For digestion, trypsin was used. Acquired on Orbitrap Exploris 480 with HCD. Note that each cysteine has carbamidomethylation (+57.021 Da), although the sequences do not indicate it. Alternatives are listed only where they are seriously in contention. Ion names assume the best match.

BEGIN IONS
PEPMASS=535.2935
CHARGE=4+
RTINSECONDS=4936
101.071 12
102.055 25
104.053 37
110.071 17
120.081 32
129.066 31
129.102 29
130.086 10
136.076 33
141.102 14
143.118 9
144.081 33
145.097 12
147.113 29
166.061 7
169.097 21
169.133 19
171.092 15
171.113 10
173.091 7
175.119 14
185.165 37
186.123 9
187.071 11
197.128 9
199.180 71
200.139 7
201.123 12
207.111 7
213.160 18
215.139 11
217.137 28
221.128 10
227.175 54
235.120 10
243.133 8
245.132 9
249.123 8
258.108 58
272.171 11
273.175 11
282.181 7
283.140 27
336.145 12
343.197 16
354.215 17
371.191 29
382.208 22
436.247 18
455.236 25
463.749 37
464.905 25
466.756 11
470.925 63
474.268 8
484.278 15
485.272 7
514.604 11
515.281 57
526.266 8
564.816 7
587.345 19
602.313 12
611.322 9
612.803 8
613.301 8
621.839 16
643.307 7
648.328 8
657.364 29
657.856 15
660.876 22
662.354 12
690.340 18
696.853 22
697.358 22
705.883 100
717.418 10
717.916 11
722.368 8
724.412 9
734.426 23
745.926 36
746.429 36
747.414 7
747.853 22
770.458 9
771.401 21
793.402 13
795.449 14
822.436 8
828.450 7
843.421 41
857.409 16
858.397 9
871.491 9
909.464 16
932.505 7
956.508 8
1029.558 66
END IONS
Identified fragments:
| m/z | ion |
|---|---|
| 175.12 | y1 +R |
| 474.27 | y4 +AVE |
| 611.32 | y5 +H |
| 724.41 | y6 +L |
| 795.45 | y7 +A |
| 932.51 | y8 +H |
| 466.76 | y8++ |
| 1029.56 | y9 +P |
| 515.28 | y9++ |
| 564.82 | y10++ +V |
| 621.84 | y11++ +N |
| 657.36 | y12++ +A |
| 705.88 | y13++ +P |
| 470.93 | y13+++ |
| 771.40 | y14++ +M |
| 514.60 | y14+++ |
| 129.07 | b2 +AG |
| 258.11 | b3 +E |
| 371.19 | b4 +I |
| 484.28 | b5 +I |
| 101.07 | a2 |
| 343.20 | a4 |
| 283.14 | internal PAN |
| 382.21 | internal PANV |
| 102.06 | immonium E |
| 104.05 | immonium M |
| 110.07 | immonium H |
ID: AGEIIIMPANVPHALHAVER (prob. 99%)
Monoisotopic mass: 2137.1466 Da; Precursor error: -0.8 ppm; Bonds covered: 16 of 19; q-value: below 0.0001; Observed mass: 2137.145 Da; Residues the ladder does not order: A1-G2, A17-E19